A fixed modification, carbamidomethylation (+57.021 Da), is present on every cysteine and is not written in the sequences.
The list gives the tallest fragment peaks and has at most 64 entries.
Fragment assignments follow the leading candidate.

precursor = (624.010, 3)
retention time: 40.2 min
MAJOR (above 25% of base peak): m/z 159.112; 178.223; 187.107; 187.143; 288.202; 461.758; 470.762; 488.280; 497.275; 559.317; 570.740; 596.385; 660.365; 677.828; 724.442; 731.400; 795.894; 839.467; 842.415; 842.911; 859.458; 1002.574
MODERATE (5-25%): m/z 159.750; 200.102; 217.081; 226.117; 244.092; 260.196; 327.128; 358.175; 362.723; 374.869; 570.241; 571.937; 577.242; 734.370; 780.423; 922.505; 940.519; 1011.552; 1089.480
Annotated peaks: 288.20 (y2+), 488.28 (y4+), 559.32 (y5+), 660.37 (y6+), 731.40 (y7+), 859.46 (y8+), 596.39 (b6+), 724.44 (b8+), 362.72 (b8++), 839.47 (b9+), 940.52 (b10+), 470.76 (b10++), 1011.55 (b11+), 922.51 (b10-H2O+), 461.76 (b10-H2O++), 497.28 (b11-H2O++), 200.10 (int. AQ), 217.08 (int. DT), 244.09 (int. GAD)
Match: RGVLGIGADTAQATAAELR
Reliability: 99%
Modified residues: none
Elemental formula: C78H136N26O27
Theoretical neutral mass: 1869.0068 Da
Cleavages seen: 10 of 18
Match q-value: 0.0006
Organism: Mycolicibacterium smegmatis

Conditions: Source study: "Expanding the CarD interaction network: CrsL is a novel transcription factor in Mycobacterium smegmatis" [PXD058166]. Derived from Mycolicibacterium smegmatis. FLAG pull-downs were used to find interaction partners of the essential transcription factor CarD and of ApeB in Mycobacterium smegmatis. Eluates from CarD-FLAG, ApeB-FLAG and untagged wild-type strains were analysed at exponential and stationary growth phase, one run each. Conditions of this sample: material: cells; genotype: wild type (untagged); time: stationary phase (24 h); medium: Middlebrook 7H9 with 0.2% glycerol and 0.05% Tween 80; extract: anti-FLAG immunoprecipitation eluate. Protease for the digest: trypsin. Fragmentation by HCD; spectra measured on Orbitrap Fusion Lumos.